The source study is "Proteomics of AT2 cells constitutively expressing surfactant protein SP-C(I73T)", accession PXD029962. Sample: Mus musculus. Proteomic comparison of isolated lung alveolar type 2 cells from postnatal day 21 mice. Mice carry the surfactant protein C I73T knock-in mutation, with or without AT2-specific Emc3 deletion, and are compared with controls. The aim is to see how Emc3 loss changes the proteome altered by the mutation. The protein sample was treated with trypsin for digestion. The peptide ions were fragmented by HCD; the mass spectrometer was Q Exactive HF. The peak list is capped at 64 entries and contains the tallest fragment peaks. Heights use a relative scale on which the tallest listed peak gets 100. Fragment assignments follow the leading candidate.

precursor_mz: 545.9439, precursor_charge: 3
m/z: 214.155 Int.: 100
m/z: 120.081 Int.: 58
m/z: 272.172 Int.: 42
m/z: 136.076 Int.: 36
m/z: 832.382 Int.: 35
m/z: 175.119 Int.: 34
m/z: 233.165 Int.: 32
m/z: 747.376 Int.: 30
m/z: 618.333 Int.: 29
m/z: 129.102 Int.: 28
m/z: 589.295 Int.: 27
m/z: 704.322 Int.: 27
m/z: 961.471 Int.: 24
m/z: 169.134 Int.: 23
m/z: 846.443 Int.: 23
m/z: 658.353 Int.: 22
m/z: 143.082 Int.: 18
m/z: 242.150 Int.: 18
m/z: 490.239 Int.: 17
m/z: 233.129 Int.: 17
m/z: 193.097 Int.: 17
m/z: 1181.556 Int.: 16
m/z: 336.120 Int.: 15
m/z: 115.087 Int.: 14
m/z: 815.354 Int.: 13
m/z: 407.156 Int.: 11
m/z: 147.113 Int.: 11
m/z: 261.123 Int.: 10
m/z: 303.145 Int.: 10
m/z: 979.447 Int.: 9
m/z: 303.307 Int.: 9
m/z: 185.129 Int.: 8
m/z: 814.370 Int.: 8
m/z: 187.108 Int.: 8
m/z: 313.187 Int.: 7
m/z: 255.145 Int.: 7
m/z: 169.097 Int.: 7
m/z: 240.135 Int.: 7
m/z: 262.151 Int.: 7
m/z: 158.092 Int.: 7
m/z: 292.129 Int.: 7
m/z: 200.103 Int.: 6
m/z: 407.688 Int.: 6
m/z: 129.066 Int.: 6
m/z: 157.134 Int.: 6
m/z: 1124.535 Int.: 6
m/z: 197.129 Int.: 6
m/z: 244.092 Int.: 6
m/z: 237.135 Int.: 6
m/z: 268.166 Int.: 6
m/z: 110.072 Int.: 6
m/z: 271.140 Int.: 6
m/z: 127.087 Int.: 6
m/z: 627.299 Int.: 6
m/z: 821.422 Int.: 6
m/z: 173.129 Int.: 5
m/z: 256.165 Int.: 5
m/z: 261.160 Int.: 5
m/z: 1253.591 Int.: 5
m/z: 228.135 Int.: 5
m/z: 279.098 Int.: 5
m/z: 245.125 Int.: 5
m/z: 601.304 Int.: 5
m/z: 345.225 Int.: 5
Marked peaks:
129.07,b1
136.08,imm. Y
158.09,y1-NH3
175.12,y1
200.10,int(AAG)
214.16,a2
242.15,b2
245.13,y2-NH3
256.17,int(LAA)
262.15,y2
271.14,int(AAAG)
292.13,int(AGY)
313.19,b3
336.12,int(GYD)
407.16,int(AGYD)
490.24,y4
601.30,y5-NH3
618.33,y5
747.38,y6
846.44,y7
961.47,y8
1124.54,y9
1181.56,y10
Peptide: (cam)-ALAAAGYDVEKNNSR, 85%
Modifications: carbamidomethylation on the N-terminus; Elemental formula: C68H110N22O25; Theoretical neutral mass: 1634.8012 Da; Precursor mass error: +5.3 ppm; Intensity explained: 43%; Bond coverage: 12 of 14; Order taken from the database: none